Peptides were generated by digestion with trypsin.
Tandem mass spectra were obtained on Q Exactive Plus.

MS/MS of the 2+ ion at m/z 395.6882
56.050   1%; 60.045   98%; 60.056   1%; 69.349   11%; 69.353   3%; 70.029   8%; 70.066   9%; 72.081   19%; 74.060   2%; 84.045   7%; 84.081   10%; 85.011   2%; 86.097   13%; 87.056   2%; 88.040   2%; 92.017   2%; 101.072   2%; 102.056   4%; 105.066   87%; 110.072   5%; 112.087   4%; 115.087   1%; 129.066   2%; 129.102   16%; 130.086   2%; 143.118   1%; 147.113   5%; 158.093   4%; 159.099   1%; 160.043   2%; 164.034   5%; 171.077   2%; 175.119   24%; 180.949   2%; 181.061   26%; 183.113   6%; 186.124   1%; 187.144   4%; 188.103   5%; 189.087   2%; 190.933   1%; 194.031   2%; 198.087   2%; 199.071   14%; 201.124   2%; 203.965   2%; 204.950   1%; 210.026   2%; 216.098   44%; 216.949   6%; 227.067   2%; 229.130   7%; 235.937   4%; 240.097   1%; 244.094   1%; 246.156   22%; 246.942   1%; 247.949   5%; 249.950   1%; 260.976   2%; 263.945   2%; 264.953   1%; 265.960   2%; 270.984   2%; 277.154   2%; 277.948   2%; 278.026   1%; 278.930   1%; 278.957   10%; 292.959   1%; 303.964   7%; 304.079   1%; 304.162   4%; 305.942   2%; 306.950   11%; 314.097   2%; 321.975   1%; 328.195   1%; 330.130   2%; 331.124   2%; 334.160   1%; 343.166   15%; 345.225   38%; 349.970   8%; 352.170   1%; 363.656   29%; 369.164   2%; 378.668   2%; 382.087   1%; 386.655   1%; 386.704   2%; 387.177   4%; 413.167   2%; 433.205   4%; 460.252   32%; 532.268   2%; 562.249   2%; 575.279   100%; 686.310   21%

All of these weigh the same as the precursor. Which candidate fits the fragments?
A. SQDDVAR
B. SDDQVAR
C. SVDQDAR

Best fit: A
b and y ions matched: 8 for A, 4 for B and 3 for C.

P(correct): 0.99
Fragment matches:
* 175.119 = y1
* 246.156 = y2
* 345.225 = y3
* 460.252 = y4
* 575.279 = y5
* 352.170 = y6²⁺
* 216.098 = b2
* 331.124 = b3
* 158.093 = y1-NH3
* 229.130 = y2-NH3
* 328.195 = y3-NH3
* 686.310 = y6-NH3
* 343.166 = y6-H2O²⁺
* 198.087 = b2-H2O
* 199.071 = b2-NH3
* 314.097 = b3-NH3
* 60.045 = a1
* 188.103 = a2
* 387.177 = precursor-NH3²⁺
* 244.094 = int QD
* 330.130 = int DDV
* 72.081 = imm(V)
* 84.045 = imm(Q-NH3)
* 88.040 = imm(D)
* 101.072 = imm(Q)
* 112.087 = imm(R-NH3)